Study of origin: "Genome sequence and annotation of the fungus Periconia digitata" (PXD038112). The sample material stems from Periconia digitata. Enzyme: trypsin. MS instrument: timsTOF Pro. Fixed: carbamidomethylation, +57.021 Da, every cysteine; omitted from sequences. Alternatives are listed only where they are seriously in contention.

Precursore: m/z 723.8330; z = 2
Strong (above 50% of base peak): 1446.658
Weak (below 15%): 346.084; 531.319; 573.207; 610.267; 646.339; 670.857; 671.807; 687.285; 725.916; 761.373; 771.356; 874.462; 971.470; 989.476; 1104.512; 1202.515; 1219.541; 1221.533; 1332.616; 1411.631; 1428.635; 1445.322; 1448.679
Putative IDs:
1. NLDDDIDDDKLR [almost certain, 99%]
Modified residues: none; Chemical formula: C58H95N17O26; Share of listed intensity explained: 80%; Bond coverage: 8 of 11; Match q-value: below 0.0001; Taxon: Periconia digitata; Neutral mass: 1445.651 Da
Peak annotations:
  531.319 y4
  646.339 y5
  761.373 y6
  874.462 y7
  989.476 y8
  1104.512 y9
  1219.541 y10
  610.267 y10(2+)
  1332.616 y11
  573.207 b5
  971.470 y8-H2O
  1202.515 y10-NH3
  1446.658 prec
  346.084 int. DDD